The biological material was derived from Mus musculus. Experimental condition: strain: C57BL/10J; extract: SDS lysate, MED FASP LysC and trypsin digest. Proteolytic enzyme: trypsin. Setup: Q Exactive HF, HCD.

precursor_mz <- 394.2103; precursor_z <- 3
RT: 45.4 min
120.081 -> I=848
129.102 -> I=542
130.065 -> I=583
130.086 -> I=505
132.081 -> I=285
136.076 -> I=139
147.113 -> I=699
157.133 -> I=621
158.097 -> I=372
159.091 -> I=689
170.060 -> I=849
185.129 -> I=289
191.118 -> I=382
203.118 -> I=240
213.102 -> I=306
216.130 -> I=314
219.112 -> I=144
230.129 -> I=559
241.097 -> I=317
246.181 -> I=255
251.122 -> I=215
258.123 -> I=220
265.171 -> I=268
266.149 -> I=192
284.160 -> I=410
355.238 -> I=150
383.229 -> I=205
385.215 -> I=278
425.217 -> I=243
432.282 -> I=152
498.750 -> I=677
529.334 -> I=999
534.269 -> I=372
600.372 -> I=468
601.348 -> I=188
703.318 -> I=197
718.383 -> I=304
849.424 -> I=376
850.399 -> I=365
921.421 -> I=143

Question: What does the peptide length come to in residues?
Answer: It contains 11 residues.

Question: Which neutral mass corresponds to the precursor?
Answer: Neutral mass: 1179.609 Da; formula: (m/z − 1.00728) × 3.

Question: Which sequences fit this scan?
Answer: LAFMSRGVGDK (0.99)

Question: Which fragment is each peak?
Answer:
- 120.08: imm F
- 129.10: y1-H2O
- 130.09: y1-NH3
- 147.11: y1
- 157.13: a2
- 185.13: b2
- 425.22: y8^2+
- 498.75: y9^2+
- 534.27: y10^2+
- 718.38: y7
- 849.42: y8

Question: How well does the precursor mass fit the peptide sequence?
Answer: The calculated value is m/z 394.2096, and the resulting error is +1.7 ppm.

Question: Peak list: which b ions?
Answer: b2.